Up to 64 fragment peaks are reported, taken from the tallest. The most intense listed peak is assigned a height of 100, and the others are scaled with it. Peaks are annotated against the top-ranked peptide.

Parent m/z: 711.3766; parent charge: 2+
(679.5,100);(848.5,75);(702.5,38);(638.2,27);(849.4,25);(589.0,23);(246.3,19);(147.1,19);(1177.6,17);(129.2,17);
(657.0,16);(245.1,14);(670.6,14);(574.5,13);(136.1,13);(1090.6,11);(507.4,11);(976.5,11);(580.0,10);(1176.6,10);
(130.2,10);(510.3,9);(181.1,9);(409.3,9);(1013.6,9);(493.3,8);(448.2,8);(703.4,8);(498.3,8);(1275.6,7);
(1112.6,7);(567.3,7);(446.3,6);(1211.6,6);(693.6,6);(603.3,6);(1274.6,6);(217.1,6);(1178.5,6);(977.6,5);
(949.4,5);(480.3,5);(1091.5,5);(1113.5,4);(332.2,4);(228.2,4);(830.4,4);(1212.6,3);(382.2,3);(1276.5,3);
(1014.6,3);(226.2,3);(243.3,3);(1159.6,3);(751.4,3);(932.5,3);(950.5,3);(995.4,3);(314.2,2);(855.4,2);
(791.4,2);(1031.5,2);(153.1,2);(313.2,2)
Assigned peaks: 129.2: y1-H2O; 136.1: imm. Y; 147.1: y1; 217.1: a2; 228.2: y2-H2O; 245.1: b2; 246.3: y2; 314.2: b3-H2O; 332.2: b3; 409.3: y3; 446.3: b4; 480.3: y4; 507.4: b10^2+; 567.3: y5; 574.5: b5; 589.0: b11^2+ or y11^2+; 638.2: y6 or y12^2+; 702.5: prec-H2O^2+; 751.4: y7; 830.4: y8-H2O; 848.5: y8; 849.4: y8 13C; 855.4: b8; 976.5: y9; 977.6: y9 13C; 995.4: b10-H2O; 1013.6: b10; 1014.6: b10 13C; 1090.6: y10; 1091.5: y10 13C; 1176.6: b11; 1177.6: y11; 1178.5: y11 13C; 1274.6: y12; 1275.6: b12; 1276.5: b12 13C
Top candidate: M[+15.9949]PSNKPLASAYVK
Assignment confidence: strong, 90%
Other possibilities: MP[+15.9949]SNKPLASAYVK (very weak, 10%)
Too few site-determining ions to place the modification firmly.
Modified residues: oxidation on M1
Elemental formula: C63H104N16O19S
Calculated mass: 1420.7384 Da
Precursor error: +0.1 ppm
Intensity explained: 62%
Bonds covered: 11 of 12
Protein match: Vitellogenin 2 (vtg2, Q1MTC4)
Termini: one end was not made by the enzyme

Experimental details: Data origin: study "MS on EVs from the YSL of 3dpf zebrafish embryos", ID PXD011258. Organism(s): Danio rerio. Protease: trypsin. Fragmentation by HCD; spectra measured on LTQ Orbitrap. Fragments were measured at unit resolution, so match them within 0.5 m/z.